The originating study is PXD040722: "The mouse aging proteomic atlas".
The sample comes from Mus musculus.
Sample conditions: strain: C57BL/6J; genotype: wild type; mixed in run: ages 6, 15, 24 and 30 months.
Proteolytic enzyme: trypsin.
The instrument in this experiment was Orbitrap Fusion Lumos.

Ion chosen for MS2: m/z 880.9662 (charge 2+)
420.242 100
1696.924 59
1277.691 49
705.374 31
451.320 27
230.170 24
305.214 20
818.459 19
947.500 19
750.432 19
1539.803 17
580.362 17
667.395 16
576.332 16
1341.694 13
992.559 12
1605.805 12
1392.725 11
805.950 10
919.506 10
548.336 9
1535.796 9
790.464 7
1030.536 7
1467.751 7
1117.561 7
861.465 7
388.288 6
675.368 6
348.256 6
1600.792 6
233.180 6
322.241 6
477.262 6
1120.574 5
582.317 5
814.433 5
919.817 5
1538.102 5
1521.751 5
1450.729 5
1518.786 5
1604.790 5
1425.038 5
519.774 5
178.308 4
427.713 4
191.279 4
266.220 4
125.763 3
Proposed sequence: (tmtpro)-N(deam)GVEIEM(ox)SEK(tmtpro), probability 99%
Chemical formula: C62[13C]14H127N13[15N]4O27S | Calculated monoisotopic mass: 1759.9159 Da | Error: +1.1 ppm | Intensity explained: 61% | Protein's organism: Mus musculus
Annotated peaks:
mz,ion
305.21,tag ion
420.24,b(1)
451.32,y(1)
477.26,b(2)
519.77,y(6)-H2O^2+
548.34,a(3)
576.33,b(3)
580.36,y(2)
667.40,y(3)
705.37,b(4)
750.43,y(4)-CH4SO
790.46,a(5)
814.43,y(4)
818.46,b(5)
919.51,a(6)
947.50,b(6)
992.56,y(6)-CH4SO
1030.54,b(7)-CH4SO
1277.69,y(9)-CH4SO
1341.69,y(9)